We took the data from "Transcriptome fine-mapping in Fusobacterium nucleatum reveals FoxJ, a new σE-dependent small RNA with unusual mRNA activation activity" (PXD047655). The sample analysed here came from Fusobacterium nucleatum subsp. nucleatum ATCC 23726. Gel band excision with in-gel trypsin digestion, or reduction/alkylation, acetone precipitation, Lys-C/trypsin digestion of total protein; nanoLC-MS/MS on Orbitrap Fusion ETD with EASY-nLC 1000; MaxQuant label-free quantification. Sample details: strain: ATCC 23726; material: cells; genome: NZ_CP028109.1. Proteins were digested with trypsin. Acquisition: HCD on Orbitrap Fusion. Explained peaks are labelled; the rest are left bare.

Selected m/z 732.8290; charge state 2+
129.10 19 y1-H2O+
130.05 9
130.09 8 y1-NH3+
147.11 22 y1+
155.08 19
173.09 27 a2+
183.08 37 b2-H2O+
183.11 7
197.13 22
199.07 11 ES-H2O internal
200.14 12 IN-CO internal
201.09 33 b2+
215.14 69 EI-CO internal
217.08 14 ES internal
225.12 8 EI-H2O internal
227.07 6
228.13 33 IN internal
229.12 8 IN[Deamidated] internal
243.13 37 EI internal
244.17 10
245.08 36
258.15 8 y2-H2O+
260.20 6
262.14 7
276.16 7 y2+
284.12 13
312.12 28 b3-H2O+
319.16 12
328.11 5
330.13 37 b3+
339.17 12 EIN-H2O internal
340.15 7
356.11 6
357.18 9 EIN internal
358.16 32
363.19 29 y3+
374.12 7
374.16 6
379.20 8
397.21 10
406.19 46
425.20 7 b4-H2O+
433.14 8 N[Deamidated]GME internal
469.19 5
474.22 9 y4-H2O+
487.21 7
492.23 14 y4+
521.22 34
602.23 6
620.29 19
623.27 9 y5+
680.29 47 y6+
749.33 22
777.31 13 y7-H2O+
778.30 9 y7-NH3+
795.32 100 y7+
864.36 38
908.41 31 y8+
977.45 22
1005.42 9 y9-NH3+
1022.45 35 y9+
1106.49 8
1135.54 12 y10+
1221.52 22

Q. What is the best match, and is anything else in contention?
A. EAEININ[Deamidated]GMESEK
Match confidence: high, 99%
Next best: none

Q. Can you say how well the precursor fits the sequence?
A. Since the calculated m/z is 732.8298, the error works out to -1.1 ppm.

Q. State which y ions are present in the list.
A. y1, y2, y3, y4, y5, y6, y7, y8, y9 and y10.

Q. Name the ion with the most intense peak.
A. At m/z 795.32 the ion is y7+, which denotes the last 7 residues (NGMESEK), charge 1+.